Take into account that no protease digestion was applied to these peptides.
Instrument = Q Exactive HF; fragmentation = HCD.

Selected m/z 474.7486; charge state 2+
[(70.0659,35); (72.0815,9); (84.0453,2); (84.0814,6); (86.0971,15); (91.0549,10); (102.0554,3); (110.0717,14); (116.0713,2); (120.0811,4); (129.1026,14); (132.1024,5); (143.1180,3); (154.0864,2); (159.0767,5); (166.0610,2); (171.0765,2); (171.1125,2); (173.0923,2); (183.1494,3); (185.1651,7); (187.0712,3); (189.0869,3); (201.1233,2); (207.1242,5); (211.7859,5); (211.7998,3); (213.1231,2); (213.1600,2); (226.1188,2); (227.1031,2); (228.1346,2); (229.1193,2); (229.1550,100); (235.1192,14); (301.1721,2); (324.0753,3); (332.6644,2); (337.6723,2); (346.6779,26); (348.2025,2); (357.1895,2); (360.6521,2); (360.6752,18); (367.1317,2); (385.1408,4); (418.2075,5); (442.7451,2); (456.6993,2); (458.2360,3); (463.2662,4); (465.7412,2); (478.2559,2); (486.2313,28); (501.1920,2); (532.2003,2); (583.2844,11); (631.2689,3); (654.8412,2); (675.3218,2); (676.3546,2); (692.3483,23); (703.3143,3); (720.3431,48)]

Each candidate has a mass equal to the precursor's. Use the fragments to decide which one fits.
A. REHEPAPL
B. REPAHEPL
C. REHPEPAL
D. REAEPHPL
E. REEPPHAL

The answer is D.

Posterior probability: 98%
Marked peaks: imm P 70.07; imm E-H2O 84.05; imm L/I 86.10; imm E 102.06; imm H 110.07; y1 132.10; internal PH-CO 207.12; internal EP 227.10; y2 229.16; internal PH 235.12; y3-H2O 348.20; b3 357.19; b6++ 360.68; a4 458.24; y4 463.27; parent-H2O++ 465.74; b4 486.23; b5 583.28; a6 692.35; b6-NH3 703.31; b6 720.34